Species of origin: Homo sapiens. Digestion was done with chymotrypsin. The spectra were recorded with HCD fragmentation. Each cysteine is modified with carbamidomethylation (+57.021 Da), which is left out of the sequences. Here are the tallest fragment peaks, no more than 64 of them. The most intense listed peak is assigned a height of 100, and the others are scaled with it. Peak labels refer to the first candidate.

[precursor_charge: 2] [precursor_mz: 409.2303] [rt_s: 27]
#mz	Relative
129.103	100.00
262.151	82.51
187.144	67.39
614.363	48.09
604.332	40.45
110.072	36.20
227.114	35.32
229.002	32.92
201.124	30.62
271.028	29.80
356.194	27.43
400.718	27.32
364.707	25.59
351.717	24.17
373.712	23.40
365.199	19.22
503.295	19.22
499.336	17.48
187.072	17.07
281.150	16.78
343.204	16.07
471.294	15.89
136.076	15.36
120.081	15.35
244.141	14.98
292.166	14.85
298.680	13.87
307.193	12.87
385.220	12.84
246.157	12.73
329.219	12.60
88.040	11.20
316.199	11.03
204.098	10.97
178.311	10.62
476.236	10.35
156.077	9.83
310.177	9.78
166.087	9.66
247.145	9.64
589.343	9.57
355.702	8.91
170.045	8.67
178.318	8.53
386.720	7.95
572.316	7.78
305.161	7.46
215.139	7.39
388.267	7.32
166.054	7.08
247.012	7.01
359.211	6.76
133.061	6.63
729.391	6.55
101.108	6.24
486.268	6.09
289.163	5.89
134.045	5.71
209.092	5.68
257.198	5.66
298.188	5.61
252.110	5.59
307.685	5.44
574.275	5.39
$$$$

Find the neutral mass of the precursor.
Subtract 1.00728 from the m/z and multiply the result by 2: 816.446 Da.

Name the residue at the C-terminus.
It is alanine (A).

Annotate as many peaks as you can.
204.098 (y2+ +NA), 589.343 (y5+ +RTK), 351.717 (y6++ +L), 385.220 (b3+ +DLR), 486.268 (b4+ +T), 614.363 (b5+ +K), 307.685 (b5++), 364.707 (b6++ +N), 187.072 (y2-NH3+), 572.316 (y5-NH3+), 343.204 (y6-NH3++), 298.680 (b5-H2O++), 355.702 (b6-H2O++), 356.194 (b6-NH3++), 88.040 (a1+), 201.124 (a2+), 400.718 (p-NH3++), 499.336 (internal LRTK), 101.108 (K immonium)

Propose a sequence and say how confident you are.
DLRTKNA (prob. 0.99)

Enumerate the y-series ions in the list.
y2, y5 and y6.